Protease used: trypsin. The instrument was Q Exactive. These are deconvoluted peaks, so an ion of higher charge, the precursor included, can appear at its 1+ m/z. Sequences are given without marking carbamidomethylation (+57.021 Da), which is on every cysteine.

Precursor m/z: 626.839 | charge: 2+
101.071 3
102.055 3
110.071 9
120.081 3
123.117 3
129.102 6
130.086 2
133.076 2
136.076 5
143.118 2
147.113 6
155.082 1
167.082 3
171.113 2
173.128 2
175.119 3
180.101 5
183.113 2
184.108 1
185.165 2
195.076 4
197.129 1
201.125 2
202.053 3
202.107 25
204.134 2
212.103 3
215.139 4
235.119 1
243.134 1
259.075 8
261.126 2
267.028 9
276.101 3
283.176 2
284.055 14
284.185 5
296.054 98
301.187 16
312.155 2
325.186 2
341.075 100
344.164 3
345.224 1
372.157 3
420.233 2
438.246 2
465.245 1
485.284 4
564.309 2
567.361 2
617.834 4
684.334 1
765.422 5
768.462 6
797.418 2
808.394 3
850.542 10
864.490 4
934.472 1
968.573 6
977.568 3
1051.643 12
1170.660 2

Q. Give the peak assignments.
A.
* 147.113 = y1+
* 204.134 = y2+
* 301.187 = y3+
* 438.246 = y4+
* 765.422 = y7+
* 864.490 = y8+
* 977.568 = y9+
* 276.101 = b2+
* 129.102 = y1-H2O+
* 130.086 = y1-NH3+
* 283.176 = y3-H2O+
* 420.233 = y4-H2O+
* 212.103 = b2-CH4SO+
* 259.075 = b2-NH3+
* 325.186 = b3-CH4SO+
* 372.157 = b3-NH3+
* 684.334 = b6-H2O+
* 797.418 = b7-H2O+
* 934.472 = b8-H2O+
* 101.071 = a1+
* 617.834 = parent-H2O++
* 110.071 = Imm-H

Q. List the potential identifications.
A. QM(ox)IVDVLHPGK (99%)

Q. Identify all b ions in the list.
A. b2.

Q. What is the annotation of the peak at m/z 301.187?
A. You are looking at y3+ at m/z 301.187, which corresponds to the last 3 residues (PGK), charge 1+.

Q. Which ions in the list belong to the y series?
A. y1, y2, y3, y4, y7, y8 and y9.